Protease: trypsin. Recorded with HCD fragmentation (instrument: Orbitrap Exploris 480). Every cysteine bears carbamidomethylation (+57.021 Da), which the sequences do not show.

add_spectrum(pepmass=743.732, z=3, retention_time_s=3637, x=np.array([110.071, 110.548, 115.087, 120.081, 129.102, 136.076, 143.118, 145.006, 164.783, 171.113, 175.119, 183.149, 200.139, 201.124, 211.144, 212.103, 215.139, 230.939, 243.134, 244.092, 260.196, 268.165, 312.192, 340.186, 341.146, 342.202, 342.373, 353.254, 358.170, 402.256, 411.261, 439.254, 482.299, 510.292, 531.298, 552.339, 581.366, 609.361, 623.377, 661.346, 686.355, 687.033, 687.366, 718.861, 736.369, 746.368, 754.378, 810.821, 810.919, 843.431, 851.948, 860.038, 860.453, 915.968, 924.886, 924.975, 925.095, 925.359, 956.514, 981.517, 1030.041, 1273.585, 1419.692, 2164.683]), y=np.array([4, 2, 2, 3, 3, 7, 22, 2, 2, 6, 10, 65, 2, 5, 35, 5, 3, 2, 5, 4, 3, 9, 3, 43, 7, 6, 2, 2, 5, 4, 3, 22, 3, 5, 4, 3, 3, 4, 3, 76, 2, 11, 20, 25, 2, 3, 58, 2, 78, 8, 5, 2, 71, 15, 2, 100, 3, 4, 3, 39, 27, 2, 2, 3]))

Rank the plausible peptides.
GLPLEVIAN(deam)GYQISLEEARR
Chance of being right: 0.99
Next best: none in contention

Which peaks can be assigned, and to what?
imm Y = 136.076; a2 = 143.118; b2 = 171.113; y1 = 175.119; int LP-28 = 183.149; int IS = 201.124; int LP = 211.144; int LE-28 = 215.139; int LE = 243.134; int AN(deam)G = 244.092; b3 = 268.165; int PLE = 340.186; int LEV = 342.202; y3 = 402.256; int PLEV = 439.254; a5 = 482.299; b5 = 510.292; y4 = 531.298; int PLEVI = 552.339; a6 = 581.366; b6 = 609.361; int PLEVIA = 623.377; y11^2+ = 661.346; y18^3+ = 687.033; y18^3+ 13C = 687.366; y12^2+ = 718.861; y13^2+ = 754.378; y14^2+ = 810.919; y7-17 = 843.431; y15-17^2+ = 851.948; y7 = 860.453; y16-18^2+ = 915.968; y16^2+ = 924.975; y8-17 = 956.514; y17^2+ = 981.517; y18^2+ = 1030.041; y12-17 = 1419.692